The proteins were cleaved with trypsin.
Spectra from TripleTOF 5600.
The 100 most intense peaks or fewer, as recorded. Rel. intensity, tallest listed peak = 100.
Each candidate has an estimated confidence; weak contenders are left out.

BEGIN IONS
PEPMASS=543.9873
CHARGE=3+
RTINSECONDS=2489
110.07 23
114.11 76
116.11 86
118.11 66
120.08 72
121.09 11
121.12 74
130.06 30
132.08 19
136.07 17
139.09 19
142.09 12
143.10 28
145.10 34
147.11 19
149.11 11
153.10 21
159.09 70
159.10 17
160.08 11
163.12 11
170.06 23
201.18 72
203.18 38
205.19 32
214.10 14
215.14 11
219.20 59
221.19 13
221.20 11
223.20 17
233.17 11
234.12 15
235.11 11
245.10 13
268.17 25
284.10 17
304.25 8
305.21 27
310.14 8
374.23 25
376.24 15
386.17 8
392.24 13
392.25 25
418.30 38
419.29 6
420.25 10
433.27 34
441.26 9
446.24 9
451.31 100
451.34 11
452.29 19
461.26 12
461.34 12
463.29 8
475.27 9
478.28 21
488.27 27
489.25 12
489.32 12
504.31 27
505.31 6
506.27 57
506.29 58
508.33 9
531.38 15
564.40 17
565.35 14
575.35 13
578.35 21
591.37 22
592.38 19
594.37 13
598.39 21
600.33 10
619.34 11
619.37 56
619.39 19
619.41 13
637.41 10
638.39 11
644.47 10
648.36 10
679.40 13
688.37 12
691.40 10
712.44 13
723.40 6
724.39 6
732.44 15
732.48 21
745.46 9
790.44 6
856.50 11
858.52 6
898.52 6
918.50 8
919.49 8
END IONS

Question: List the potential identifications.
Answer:
#1 (+304.21)-SNLIWNFK(+304.21)	99%

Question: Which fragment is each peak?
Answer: y1 = 451.31; y2 = 598.39; y3 = 712.44; y4 = 898.52; b1 = 392.25; b2 = 506.29; b3 = 619.37; b4 = 732.44; a3 = 591.37; imm W = 159.09; reporter ion = 114.11; reporter ion = 116.11; reporter ion = 118.11; reporter ion = 121.12

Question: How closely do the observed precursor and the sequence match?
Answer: The computed m/z is 543.9906; the error is therefore -6.1 ppm.

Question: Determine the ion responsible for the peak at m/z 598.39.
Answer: That's y2 at m/z 598.39, in other words the last 2 residues (FK), charge 1+.

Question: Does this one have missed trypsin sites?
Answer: No, none.

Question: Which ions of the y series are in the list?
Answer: y1, y2, y3 and y4.